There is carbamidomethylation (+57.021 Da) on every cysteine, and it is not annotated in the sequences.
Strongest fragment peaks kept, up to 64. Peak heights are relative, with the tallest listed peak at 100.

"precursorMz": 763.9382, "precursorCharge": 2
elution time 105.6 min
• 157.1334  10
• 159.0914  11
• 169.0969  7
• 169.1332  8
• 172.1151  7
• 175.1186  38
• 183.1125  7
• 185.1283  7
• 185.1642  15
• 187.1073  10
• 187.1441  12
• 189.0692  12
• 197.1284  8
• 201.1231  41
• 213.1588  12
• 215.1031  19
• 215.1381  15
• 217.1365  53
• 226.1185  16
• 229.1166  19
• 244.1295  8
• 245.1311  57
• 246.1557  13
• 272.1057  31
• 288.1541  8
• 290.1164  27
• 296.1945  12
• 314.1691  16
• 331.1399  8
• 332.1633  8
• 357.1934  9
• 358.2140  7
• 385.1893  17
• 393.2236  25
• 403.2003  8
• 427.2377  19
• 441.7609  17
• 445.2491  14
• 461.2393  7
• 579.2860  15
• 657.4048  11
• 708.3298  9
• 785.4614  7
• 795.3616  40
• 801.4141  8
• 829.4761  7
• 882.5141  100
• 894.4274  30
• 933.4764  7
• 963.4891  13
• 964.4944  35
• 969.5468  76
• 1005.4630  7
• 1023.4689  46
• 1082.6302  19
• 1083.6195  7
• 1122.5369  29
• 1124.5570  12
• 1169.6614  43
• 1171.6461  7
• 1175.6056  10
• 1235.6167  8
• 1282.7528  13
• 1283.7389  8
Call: MLISLSPQGAALVAR
Probability: 0.99
Could also be: none found
Modified residues: none
Monoisotopic mass: 1525.8650 Da
Protein match: Transcriptional regulator, MarR family (SPO0821, Q5LV81)
Species: Ruegeria pomeroyi
Precursor neutral mass: 1525.862 Da
Order not fixed by the main ion series: M1-L2, G9-V13
Peak annotations:
- y1, 175.1186
- y2, 246.1557
- y7, 657.4048
- y8, 785.4614
- y9, 882.5141
- y9^2, 441.7609
- y10, 969.5468
- y11, 1082.6302
- y12, 1169.6614
- y13, 1282.7528
- b2, 245.1311
- b3, 358.2140
- b4, 445.2491
- b4-H2O, 427.2377
- a2, 217.1365
- int AL-CO, 157.1334
- int IS-H2O, 183.1125
- int AL, 185.1283
- int LV-CO, 185.1642
- int IS, 201.1231
- int LV, 213.1588
- int PQ, 226.1185
- int SLS, 288.1541

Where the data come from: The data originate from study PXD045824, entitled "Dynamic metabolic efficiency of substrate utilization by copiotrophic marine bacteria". The study's record names Alteromonas macleodii and Ruegeria pomeroyi DSS-3. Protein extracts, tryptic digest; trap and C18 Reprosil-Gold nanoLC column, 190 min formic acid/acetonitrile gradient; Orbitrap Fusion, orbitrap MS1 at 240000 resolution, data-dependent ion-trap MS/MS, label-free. Sample details: strain: DSS-3; material: cells; medium: acetate. Cleaved with trypsin. The mass spectrometer used for acquisition was Orbitrap Fusion.